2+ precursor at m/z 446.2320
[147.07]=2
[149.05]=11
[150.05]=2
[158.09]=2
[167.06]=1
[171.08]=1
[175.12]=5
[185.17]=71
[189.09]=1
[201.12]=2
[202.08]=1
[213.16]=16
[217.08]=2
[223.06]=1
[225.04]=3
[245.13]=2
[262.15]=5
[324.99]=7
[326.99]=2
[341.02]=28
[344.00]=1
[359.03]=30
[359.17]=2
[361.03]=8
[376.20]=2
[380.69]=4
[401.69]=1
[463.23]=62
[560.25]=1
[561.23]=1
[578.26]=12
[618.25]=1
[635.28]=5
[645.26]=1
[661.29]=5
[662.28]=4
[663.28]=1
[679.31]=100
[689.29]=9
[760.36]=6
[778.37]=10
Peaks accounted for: 175.12 is y1 +R, 262.15 is y2 +S, 376.20 is y3 +N, 463.23 is y4 +S, 578.26 is y5 +D, 679.31 is y6 +T, 778.37 is y7 +V, 213.16 is b2 +IV, 158.09 is y1-NH3, 245.13 is y2-NH3, 359.17 is y3-NH3, 560.25 is y5-H2O, 561.23 is y5-NH3, 661.29 is y6-H2O, 662.28 is y6-NH3, 760.36 is y7-H2O, 380.69 is y7-H2O++, 185.17 is a2, 189.09 is internal-TD-CO, 201.12 is internal-VT, 202.08 is internal-SN, 217.08 is internal-TD
Putative peptide: IVTDSNSR
Probability correct: 99%
Mods: none | Chemical formula: C35H62N12O15 | Calculated monoisotopic mass: 890.4458 Da | Precursor error: +4.1 ppm | Cleavages seen: 7 of 7 | Taxon: Homo sapiens | Order not fixed by the main ion series: none

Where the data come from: The sample was obtained from Homo sapiens. Cleavage enzyme: trypsin. Ions fragmented via HCD.